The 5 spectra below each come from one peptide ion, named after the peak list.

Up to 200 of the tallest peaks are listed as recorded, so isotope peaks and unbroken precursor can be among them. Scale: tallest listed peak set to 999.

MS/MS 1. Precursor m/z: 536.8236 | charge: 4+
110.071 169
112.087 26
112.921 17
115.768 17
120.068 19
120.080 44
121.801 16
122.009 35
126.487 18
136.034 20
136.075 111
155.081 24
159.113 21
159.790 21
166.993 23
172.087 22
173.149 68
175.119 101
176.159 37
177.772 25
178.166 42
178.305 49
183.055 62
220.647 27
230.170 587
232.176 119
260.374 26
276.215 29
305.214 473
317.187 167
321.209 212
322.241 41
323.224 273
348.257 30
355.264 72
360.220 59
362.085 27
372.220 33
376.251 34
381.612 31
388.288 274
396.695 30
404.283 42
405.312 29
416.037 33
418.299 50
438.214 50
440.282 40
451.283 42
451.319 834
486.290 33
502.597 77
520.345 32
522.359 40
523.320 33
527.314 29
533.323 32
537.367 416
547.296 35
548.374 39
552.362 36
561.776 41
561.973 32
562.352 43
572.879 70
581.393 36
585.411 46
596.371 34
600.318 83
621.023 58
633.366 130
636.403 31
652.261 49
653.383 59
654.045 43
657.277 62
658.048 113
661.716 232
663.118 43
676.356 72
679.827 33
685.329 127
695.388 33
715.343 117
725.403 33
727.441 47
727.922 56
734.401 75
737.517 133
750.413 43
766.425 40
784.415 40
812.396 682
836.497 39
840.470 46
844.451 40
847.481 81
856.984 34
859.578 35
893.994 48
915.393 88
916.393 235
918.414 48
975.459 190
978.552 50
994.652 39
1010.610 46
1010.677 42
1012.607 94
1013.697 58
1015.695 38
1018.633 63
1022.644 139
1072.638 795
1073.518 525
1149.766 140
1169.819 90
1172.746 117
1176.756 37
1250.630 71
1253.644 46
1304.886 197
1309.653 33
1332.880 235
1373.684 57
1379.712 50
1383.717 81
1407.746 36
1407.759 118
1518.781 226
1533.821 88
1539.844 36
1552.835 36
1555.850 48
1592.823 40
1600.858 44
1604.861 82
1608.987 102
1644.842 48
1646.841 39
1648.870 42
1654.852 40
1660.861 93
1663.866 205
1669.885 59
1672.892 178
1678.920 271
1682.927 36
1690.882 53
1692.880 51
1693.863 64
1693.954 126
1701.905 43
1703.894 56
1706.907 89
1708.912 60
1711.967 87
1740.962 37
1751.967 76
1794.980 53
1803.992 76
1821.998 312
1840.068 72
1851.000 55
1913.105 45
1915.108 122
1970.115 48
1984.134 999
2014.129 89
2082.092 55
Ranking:
  [+304.2071]-K[+304.2071]K[+304.2071]YPC[+45.9877]DK[+304.2071] | 90%
Precursor neutral mass: 2143.265 Da
Fragment assignments: 451.319 y1+, 1072.638 p++, 812.396 y4+, 305.214 whole tag, 1332.880 b3+, 1304.886 a3+, 975.459 y5+, 737.517 b1+, 1693.954 b6+, 1407.759 y6+, 715.343 y3+, 136.075 immonium Y, 1169.819 b2+, 847.481 b6++, 585.411 b2++, 362.085 internal PC[+45.9877]D

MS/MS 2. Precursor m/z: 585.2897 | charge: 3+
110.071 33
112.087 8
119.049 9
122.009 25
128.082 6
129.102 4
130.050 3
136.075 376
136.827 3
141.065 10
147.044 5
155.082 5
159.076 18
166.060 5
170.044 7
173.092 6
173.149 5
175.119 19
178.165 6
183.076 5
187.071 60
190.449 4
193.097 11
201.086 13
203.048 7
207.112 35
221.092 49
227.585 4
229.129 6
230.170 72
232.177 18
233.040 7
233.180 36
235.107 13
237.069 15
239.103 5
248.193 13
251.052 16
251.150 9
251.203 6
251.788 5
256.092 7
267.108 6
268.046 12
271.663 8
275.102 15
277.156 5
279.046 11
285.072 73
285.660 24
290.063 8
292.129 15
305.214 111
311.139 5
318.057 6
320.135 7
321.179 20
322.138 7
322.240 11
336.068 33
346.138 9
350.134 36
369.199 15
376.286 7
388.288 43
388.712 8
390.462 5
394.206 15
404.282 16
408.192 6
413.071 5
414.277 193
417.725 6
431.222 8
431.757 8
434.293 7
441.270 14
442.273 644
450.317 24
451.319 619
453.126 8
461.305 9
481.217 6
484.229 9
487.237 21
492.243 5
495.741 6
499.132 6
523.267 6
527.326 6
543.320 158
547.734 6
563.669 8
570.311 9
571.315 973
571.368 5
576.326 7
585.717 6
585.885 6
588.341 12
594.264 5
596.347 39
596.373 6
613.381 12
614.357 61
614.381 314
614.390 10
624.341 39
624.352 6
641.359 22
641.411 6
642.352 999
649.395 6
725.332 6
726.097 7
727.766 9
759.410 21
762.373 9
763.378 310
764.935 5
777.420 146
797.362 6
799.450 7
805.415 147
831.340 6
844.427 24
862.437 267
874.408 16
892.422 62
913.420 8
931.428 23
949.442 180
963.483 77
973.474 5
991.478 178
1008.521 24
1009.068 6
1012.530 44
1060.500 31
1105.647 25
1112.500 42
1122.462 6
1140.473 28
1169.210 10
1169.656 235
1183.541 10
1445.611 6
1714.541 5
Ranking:
  [+304.2071]-HEAYGEC[+45.9877]YK[+304.2071] | 90%
Precursor neutral mass: 1752.847 Da
Fragment assignments: 642.352 b3+, 571.315 b2+, 442.273 b1+, 451.319 y1+, 136.075 immonium Y, 614.381 y2+, 763.378 y3+, 862.437 b5+, 414.277 a1+, 949.442 y5+, 991.478 b6+, 543.320 a2+, 805.415 b4+, 777.420 a4+, 305.214 whole tag, 963.483 a6+, 892.422 y4+, 614.357 a3+, 187.071 internal GE, 221.092 internal YG, 1112.500 y6+, 624.341 b3-H2O+, 350.134 internal YGE, 207.112 internal AY-CO, 336.068 internal GEC[+45.9877], 110.071 immonium H, 1140.473 b7+, 844.427 b5-H2O+, 931.428 y5-H2O+, 487.237 b6-H2O++, 159.076 internal GE-CO, 874.408 y4-H2O+, 251.052 internal EC[+45.9877]-CO, 292.129 internal AYG, 394.206 b4-H2O++, 201.086 internal EA, 235.107 internal AY, 193.097 internal YG-CO, 279.046 internal EC[+45.9877], 1183.541 y7+, 434.293 y1-NH3+, 499.132 internal YGEC[+45.9877], 173.092 internal EA-CO, 1122.462 b7-H2O+, 318.057 internal GEC[+45.9877]-H2O, 596.373 y2-H2O+, 973.474 b6-H2O+, 277.156 b2-H2O++, 183.076 internal EA-H2O

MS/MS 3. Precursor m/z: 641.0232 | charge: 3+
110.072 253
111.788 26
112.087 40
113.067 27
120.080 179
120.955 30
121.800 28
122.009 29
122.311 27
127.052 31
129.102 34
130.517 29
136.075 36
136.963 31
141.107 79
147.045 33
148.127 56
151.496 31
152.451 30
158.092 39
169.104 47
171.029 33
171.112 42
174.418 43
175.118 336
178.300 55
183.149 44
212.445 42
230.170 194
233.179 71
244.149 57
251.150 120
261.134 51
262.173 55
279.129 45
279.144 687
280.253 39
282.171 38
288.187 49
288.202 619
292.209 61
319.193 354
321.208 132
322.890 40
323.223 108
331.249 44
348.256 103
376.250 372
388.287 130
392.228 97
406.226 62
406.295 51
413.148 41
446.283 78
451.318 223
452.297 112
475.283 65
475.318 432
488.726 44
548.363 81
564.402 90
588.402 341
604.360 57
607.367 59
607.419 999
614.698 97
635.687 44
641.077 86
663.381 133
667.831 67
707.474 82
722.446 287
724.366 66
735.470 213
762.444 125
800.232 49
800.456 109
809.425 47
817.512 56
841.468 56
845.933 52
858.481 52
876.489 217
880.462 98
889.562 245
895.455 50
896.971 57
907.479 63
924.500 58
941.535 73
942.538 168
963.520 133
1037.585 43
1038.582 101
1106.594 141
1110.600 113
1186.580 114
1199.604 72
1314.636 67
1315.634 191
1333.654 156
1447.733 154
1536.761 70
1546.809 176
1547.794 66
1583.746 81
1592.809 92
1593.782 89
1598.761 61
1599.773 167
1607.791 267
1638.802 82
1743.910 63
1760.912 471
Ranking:
  [+304.2071]-AVLFC[+45.9877]LSDDK[+304.2071]R | 90%
Precursor neutral mass: 1920.048 Da
Fragment assignments: 607.419 y2+, 475.318 b2+, 376.250 b1+, 588.402 b3+, 175.118 y1+, 722.446 y3+, 735.470 b4+, 1315.634 y8-H2O+, 120.080 immonium F, 1333.654 y8+, 1186.580 y7+, 348.256 a1+, 707.474 a4+, 1199.604 b8+, 1314.636 b9+, 907.479 y5-NH3+, 924.500 y5+, 1037.585 y6+, 112.087 immonium R-NH3, 158.092 y1-NH3+

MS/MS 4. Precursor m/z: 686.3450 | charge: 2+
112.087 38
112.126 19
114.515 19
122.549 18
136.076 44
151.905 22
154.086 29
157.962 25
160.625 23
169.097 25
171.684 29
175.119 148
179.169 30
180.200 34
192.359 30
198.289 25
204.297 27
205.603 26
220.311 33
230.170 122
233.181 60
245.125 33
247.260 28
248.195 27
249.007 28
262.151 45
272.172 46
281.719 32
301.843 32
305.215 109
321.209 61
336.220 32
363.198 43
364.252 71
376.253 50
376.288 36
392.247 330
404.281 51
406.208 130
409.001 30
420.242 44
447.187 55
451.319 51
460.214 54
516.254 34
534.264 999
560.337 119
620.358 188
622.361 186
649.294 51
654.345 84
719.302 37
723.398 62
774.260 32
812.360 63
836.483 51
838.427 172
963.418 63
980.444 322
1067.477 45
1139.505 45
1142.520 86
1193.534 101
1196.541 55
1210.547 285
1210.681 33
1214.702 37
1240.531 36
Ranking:
  [+304.2071]-SPAYDGNTSR | 99%
Modifications: a TMTpro tag on the N-terminus | Monoisotopic mass: 1370.6751 Da | Intensity explained: 53% | Backbone bonds with an ion: 7 of 9 | Precursor neutral mass: 1370.675 Da
Fragment assignments: 534.264 y5+, 392.247 b1+, 980.444 y9+, 838.427 b5+, 175.119 y1+, 560.337 b3+, 305.215 whole tag, 364.252 a1+, 812.360 y7+, 963.418 y9-NH3+, 723.398 b4+, 447.187 internal PAYD, 460.214 y4-NH3+, 649.294 y6+, 262.151 y2+, 136.076 immonium Y, 363.198 y3+, 112.087 immonium R-NH3, 516.254 y5-H2O+, 245.125 y2-NH3+, 169.097 internal PA

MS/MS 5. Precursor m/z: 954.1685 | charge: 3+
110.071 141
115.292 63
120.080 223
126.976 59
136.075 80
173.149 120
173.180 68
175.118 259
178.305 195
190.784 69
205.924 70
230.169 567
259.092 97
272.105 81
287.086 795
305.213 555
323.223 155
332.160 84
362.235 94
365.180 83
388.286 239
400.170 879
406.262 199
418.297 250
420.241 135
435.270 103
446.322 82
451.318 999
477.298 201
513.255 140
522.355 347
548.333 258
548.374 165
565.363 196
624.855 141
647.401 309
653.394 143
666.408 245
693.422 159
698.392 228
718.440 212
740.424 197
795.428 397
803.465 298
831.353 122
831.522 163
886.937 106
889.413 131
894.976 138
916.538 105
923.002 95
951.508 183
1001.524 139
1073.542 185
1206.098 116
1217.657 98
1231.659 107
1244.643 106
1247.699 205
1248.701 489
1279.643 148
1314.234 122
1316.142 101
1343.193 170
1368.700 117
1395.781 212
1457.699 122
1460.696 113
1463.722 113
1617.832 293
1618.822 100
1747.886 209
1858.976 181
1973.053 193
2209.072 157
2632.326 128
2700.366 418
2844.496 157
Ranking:
  [+304.2071]-TAAVALQEEREDAVALC[+45.9877]SMAK[+304.2071] | 90%
Precursor neutral mass: 2859.484 Da
Fragment assignments: 451.318 y1+, 305.213 whole tag, 522.355 y2+, 647.401 b4+, 1617.832 b12+, 548.333 b3+, 718.440 b5+, 477.298 b2+, 406.262 b1+, 740.424 y4+, 1073.542 y7+, 1858.976 b15+, 831.522 b6+, 653.394 y3+, 886.937 y13++, 1618.822 b12+ iso1, 1217.657 b9+

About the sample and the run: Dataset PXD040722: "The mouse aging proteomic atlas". Taxon: Mus musculus. Enzyme used for proteolysis: trypsin. Acquired on Orbitrap Fusion Lumos.